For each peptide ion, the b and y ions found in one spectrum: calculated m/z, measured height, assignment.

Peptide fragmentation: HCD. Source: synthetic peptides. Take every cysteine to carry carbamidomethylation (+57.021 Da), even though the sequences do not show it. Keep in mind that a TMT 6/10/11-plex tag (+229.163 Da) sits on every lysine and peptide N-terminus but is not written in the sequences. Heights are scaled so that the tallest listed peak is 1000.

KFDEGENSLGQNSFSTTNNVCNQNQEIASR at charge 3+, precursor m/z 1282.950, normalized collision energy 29
175.119 / 200 [y1], 262.151 / 267 [y2], 333.188 / 600 [y3], 425.265 / 333 [b3^2], 446.272 / 333 [y4], 575.315 / 267 [y5]
582.819 / 133 [b6^2], 587.428 / 133 [b1], 683.356 / 267 [b8^2], 703.373 / 200 [y6], 739.898 / 267 [b9^2], 817.416 / 333 [y7]
832.438 / 267 [b11^2], 849.523 / 267 [b3], 889.460 / 333 [b12^2], 932.976 / 267 [b13^2], 945.475 / 200 [y8], 978.566 / 133 [b4]
1006.510 / 267 [b14^2], 1050.026 / 200 [b15^2], 1059.518 / 333 [y9], 1100.550 / 67 [b16^2], 1151.074 / 67 [b17^2], 1164.630 / 133 [b6]
1208.095 / 133 [b18^2], 1219.548 / 1000 [y10], 1265.117 / 200 [b19^2], 1278.673 / 200 [b7], 1314.651 / 333 [b20^2], 1318.617 / 267 [y11]
1365.705 / 133 [b8], 1394.666 / 133 [b21^2], 1432.660 / 267 [y12], 1478.789 / 333 [b9], 1535.811 / 133 [b10], 1546.703 / 133 [y13]
1647.750 / 133 [y14], 1663.869 / 133 [b11], 1701.289 / 67 [b26^2], 1748.798 / 133 [y15], 1835.830 / 133 [y16], 1836.865 / 133 [b29^2]

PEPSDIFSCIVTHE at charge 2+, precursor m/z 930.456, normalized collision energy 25
285.119 / 910 [y2], 386.167 / 1000 [y3], 456.266 / 340 [b2], 485.235 / 250 [y4], 755.377 / 320 [b5], 856.929 / 720 [b13^2]
868.461 / 120 [b6], 992.451 / 70 [y8], 1015.530 / 120 [b7], 1105.535 / 180 [y9], 1375.677 / 150 [b10], 1474.745 / 240 [b11]
1575.793 / 150 [b12]

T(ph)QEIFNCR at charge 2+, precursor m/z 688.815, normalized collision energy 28
175.119 / 390 [y1], 335.150 / 170 [y2], 411.184 / 930 [b1], 449.193 / 260 [y3], 539.243 / 100 [b2], 596.261 / 600 [y4]
668.285 / 530 [b3], 709.345 / 620 [y5], 781.369 / 520 [b4], 838.388 / 310 [y6], 928.438 / 170 [b5], 966.446 / 1000 [y7]
1042.481 / 120 [b6], 1202.511 / 50 [b7]

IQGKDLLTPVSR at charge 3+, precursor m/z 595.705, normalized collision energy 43
175.119 / 670 [y1], 229.640 / 20 [y4^2], 262.151 / 110 [y2], 280.164 / 20 [y5^2], 343.254 / 360 [b1], 361.219 / 20 [y3]
443.300 / 80 [b4^2], 458.272 / 360 [y4], 471.313 / 150 [b2], 500.813 / 1000 [b5^2], 528.334 / 40 [b3], 557.355 / 450 [b6^2]
559.320 / 120 [y5], 613.897 / 270 [b7^2], 629.390 / 20 [y9^2], 657.901 / 70 [y10^2], 664.421 / 170 [b8^2], 672.404 / 90 [y6]
712.948 / 40 [b9^2], 721.930 / 110 [y11^2], 762.482 / 10 [b10^2], 785.488 / 320 [y7], 805.998 / 60 [b11^2], 900.515 / 50 [y8]
1000.619 / 20 [b5], 1113.703 / 10 [b6]

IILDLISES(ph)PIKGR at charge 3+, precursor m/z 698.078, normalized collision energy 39
175.119 / 90 [y1], 232.140 / 70 [y2], 295.203 / 60 [y3^2], 343.254 / 170 [b1], 400.271 / 1000 [y5^2], 456.338 / 140 [b2]
483.770 / 20 [y6^2], 569.422 / 60 [b3], 684.449 / 460 [b4], 797.533 / 240 [b5], 799.535 / 50 [y5], 910.617 / 120 [b6]
997.649 / 50 [b7]

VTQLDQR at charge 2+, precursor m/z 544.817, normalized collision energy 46
175.119 / 810 [y1], 303.178 / 1000 [y2], 329.239 / 200 [b1], 418.204 / 20 [y3], 430.286 / 170 [b2], 558.345 / 260 [b3]
659.347 / 40 [y5], 671.429 / 50 [b4], 760.395 / 50 [y6], 786.456 / 120 [b5]

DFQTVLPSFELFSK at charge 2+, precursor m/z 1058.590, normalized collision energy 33
345.197 / 320 [b1], 376.276 / 250 [y1], 463.308 / 350 [y2], 492.266 / 210 [b2], 592.332 / 80 [y8^2], 610.376 / 240 [y3]
620.324 / 350 [b3], 648.874 / 10 [y9^2], 721.372 / 500 [b4], 723.460 / 190 [y4], 820.440 / 810 [b5], 852.503 / 80 [y5]
933.524 / 1000 [b6], 999.571 / 70 [y6], 1030.577 / 40 [b7], 1086.603 / 70 [y7], 1117.609 / 30 [b8], 1183.656 / 960 [y8]
1264.677 / 10 [b9], 1296.740 / 270 [y9], 1393.720 / 40 [b10], 1395.808 / 70 [y10], 1496.856 / 60 [y11], 1506.804 / 20 [b11]
1624.915 / 20 [y12], 1653.873 / 10 [b12], 1771.983 / 10 [y13]

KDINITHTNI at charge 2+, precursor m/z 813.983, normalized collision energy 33
347.193 / 40 [y3], 484.251 / 350 [y4], 521.837 / 260 [b5^2], 572.361 / 630 [b6^2], 585.299 / 170 [y5], 640.890 / 1000 [b7^2]
691.414 / 510 [b8^2], 702.455 / 320 [b2], 748.435 / 680 [b9^2], 925.510 / 80 [y8], 929.582 / 310 [b4], 1042.666 / 320 [b5]
1143.714 / 410 [b6], 1280.773 / 50 [b7]

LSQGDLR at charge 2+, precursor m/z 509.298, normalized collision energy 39
175.119 / 170 [y1], 288.203 / 1000 [y2], 343.254 / 80 [b1], 430.286 / 30 [b2], 558.345 / 20 [b3], 615.366 / 10 [b4]
675.342 / 20 [y6], 730.393 / 230 [b5]

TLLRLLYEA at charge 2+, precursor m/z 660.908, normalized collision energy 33
219.098 / 40 [y2], 331.218 / 120 [b1], 357.247 / 150 [b4^2], 382.161 / 90 [y3], 413.789 / 50 [b5^2], 444.302 / 90 [b2]
470.331 / 160 [b6^2], 551.863 / 220 [b7^2], 557.386 / 50 [b3], 616.384 / 1000 [b8^2], 713.487 / 30 [b4], 764.430 / 30 [y6]
877.514 / 50 [y7], 939.655 / 40 [b6], 990.598 / 80 [y8]

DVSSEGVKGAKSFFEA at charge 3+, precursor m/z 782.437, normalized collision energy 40
219.098 / 20 [y2], 345.197 / 1000 [b1], 366.166 / 20 [y3], 444.266 / 330 [b2], 531.298 / 200 [b3], 618.330 / 150 [b4]
630.864 / 120 [b8^2], 659.374 / 80 [b9^2], 694.893 / 80 [b10^2], 721.924 / 60 [y9^2], 747.372 / 220 [b5], 771.458 / 30 [y10^2]
799.969 / 90 [y11^2], 804.394 / 270 [b6], 903.462 / 150 [b7], 908.006 / 30 [y13^2], 951.522 / 50 [y14^2], 957.524 / 90 [y6]
1028.561 / 40 [y7], 1085.583 / 180 [y8], 1442.841 / 50 [y9]

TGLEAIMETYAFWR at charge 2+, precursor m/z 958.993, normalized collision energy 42
175.119 / 1000 [y1], 331.218 / 530 [b1], 361.198 / 210 [y2], 388.239 / 460 [b2], 501.323 / 280 [b3], 508.267 / 140 [y3]
579.304 / 150 [y4], 630.366 / 720 [b4], 701.403 / 910 [b5], 742.367 / 90 [y5], 814.487 / 600 [b6], 843.415 / 170 [y6]
945.528 / 200 [b7], 1074.570 / 170 [b8], 1103.498 / 100 [y8], 1287.619 / 100 [y10]